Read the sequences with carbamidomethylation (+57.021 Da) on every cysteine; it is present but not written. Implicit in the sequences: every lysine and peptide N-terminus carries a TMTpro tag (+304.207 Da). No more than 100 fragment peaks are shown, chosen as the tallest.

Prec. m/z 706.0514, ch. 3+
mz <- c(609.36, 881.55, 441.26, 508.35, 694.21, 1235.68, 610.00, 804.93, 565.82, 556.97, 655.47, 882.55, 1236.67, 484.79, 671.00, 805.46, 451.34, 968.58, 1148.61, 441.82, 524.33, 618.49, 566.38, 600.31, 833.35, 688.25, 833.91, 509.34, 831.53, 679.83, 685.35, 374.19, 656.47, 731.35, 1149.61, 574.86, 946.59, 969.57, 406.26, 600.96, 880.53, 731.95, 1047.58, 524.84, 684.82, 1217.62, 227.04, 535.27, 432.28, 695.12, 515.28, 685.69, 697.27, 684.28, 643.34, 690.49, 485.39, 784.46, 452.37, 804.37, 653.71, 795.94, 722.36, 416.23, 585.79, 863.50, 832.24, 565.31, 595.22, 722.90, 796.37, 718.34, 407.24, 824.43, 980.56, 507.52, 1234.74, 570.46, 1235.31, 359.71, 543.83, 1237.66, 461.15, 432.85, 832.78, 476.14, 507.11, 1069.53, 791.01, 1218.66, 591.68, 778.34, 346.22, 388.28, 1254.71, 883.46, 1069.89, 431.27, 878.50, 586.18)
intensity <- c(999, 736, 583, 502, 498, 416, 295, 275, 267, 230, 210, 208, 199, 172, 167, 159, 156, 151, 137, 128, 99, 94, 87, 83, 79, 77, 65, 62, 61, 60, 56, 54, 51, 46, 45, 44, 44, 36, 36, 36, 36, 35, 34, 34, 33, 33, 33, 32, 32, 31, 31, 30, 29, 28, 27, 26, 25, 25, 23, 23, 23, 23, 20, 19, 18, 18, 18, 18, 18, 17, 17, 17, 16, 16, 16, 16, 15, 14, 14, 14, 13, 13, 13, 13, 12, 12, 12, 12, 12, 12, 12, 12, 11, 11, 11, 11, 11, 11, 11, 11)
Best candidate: TPNTLDTTSPEFGK, probability 0.99
Modified residues: only the fixed ones | Molecular formula: C81[13C]14H152N18[15N]4O31 | Calculated monoisotopic mass: 2115.1345 Da | Precursor mass error: -1.0 ppm | Bonds covered: 10 of 13 | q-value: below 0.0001 | Source protein: Penicillin amidase (KY5_7669c, A0A291QME1) | Order not fixed by the main ion series: P2-L5
Peaks accounted for:
y1: 451.34
y2: 508.35
y3: 655.47
y4: 784.46
y5: 881.55
y5²⁺: 441.26
y6: 968.58
y6²⁺: 484.79
y7²⁺: 535.27
y9²⁺: 643.34
b1: 406.26
b5: 831.53
b6: 946.59
b7: 1047.58
b7²⁺: 524.33
b8: 1148.61
b8²⁺: 574.86
b9: 1235.68
b9²⁺: 618.49
b11²⁺: 731.35
b12²⁺: 804.93
b13²⁺: 833.35
b3-NH3: 600.31
b7-H2O²⁺: 515.28
b8-H2O²⁺: 565.82
b9-H2O: 1217.62
b9-H2O²⁺: 609.36
b11-H2O²⁺: 722.36
b12-H2O²⁺: 795.94
y1 M+1: 452.37
y2 M+1: 509.34
y3 M+1: 656.47
y5 M+1: 882.55
y6 M+1: 969.57
b8 M+1: 1149.61
b9 M+1: 1236.67

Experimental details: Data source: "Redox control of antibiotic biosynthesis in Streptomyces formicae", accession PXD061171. organism=Streptomyces formicae. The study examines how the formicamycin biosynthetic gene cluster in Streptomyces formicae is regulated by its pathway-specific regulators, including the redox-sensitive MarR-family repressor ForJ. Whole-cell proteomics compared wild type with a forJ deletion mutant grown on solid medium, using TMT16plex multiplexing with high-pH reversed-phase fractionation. Experimental condition: material: whole-cell biomass; medium: SFM agar; time: 5 days growth. The proteins underwent trypsin digestion. Run on Orbitrap Eclipse, fragmented with CID. MS2 resolution: low (0.5 m/z tolerance).